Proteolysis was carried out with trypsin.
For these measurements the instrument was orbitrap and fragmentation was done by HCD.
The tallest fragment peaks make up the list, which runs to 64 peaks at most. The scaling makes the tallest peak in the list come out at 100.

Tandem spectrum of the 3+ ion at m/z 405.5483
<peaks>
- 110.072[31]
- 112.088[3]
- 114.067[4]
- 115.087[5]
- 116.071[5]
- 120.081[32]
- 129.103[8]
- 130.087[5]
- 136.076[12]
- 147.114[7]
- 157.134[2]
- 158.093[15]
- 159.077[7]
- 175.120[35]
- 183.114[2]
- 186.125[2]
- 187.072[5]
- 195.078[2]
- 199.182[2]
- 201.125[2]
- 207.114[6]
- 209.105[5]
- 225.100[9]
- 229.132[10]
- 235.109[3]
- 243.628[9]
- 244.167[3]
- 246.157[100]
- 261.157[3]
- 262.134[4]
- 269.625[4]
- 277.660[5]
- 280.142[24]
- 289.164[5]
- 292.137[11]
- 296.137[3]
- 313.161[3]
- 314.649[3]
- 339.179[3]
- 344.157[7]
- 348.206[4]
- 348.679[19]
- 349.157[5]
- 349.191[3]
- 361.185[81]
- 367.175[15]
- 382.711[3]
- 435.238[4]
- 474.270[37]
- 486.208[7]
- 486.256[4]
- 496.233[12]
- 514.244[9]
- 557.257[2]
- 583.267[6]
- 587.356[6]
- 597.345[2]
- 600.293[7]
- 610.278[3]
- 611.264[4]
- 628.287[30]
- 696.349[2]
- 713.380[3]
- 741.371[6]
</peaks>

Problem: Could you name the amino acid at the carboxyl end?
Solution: It is arginine (R).

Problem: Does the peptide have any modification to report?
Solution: The answer is no.

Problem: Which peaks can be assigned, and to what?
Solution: 175.120: y1 +R, 246.157: y2 +A, 361.185: y3 +D, 474.270: y4 +L, 587.356: y5 +L, 280.142: b3 +AAH, 367.175: b4 +S, 514.244: b5 +F, 628.287: b6 +N, 314.649: b6^2+, 741.371: b7 +L, 158.093: y1-NH3, 229.132: y2-NH3, 344.157: y3-NH3, 262.134: b3-H2O, 496.233: b5-H2O, 610.278: b6-H2O, 611.264: b6-NH3, 115.087: a2, 339.179: a4, 600.293: a6, 713.380: a7, 159.077: internal DA-CO, 187.072: internal DA, 207.114: internal SF-CO, 209.105: internal AH, 225.100: internal HS, 235.109: internal SF, 296.137: internal AHS, 110.072: imm(H), 112.088: imm(R-NH3), 120.081: imm(F)

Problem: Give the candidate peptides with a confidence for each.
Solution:
1. AAHSFNLLDAR 0.99

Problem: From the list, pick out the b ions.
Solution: b3, b4, b5, b6 and b7.